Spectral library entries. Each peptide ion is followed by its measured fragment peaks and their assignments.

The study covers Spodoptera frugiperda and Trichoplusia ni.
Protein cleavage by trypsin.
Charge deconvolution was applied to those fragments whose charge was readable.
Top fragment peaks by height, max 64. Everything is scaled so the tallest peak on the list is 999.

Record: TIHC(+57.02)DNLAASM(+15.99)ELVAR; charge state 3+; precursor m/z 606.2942
- 110.072 = 760 (imm H)
- 115.087 = 100
- 120.081 = 274
- 129.102 = 320
- 130.086 = 175
- 133.086 = 417
- 136.076 = 337
- 138.055 = 116
- 143.118 = 120
- 147.113 = 285
- 171.076 = 91
- 171.149 = 830
- 175.119 = 566 (y1+)
- 177.112 = 106
- 187.144 = 252 (a2+)
- 197.129 = 128 (b2-H2O+)
- 199.144 = 282
- 201.123 = 125
- 208.072 = 148
- 214.155 = 110
- 215.139 = 99 (b2+)
- 229.154 = 326
- 235.075 = 101
- 246.156 = 281 (y2+)
- 263.140 = 104
- 298.098 = 99
- 305.091 = 221
- 314.171 = 137
- 317.218 = 98
- 327.200 = 250
- 345.224 = 353 (y3+)
- 352.198 = 227 (b3+)
- 388.255 = 114
- 442.229 = 158
- 458.309 = 360 (y4+)
- 459.299 = 188
- 527.165 = 188 (int(HC(+57.02)DN))
- 541.298 = 128
- 569.334 = 185
- 572.376 = 129
- 586.320 = 247
- 587.352 = 689 (y5+)
- 627.254 = 121 (b5+)
- 640.251 = 190
- 670.388 = 340 (y6-CH4SO+)
- 687.404 = 999
- 696.277 = 122
- 724.275 = 178 (b6-NH3+)
- 734.392 = 211 (y6+)
- 741.299 = 848 (b6+)
- 757.422 = 613 (y7-CH4SO+)
- 786.474 = 161
- 796.458 = 150
- 809.360 = 289
- 821.422 = 244 (y7+)
- 826.387 = 324 (a7+)
- 828.458 = 737 (y8-CH4SO+)
- 837.359 = 189 (b7-NH3+)
- 854.382 = 540 (b7+)
- 885.540 = 512
- 892.457 = 312 (y8+)
- 899.495 = 249 (y9-CH4SO+)
- 925.419 = 193 (b8+)
- 972.443 = 144
Estimated probability: 99%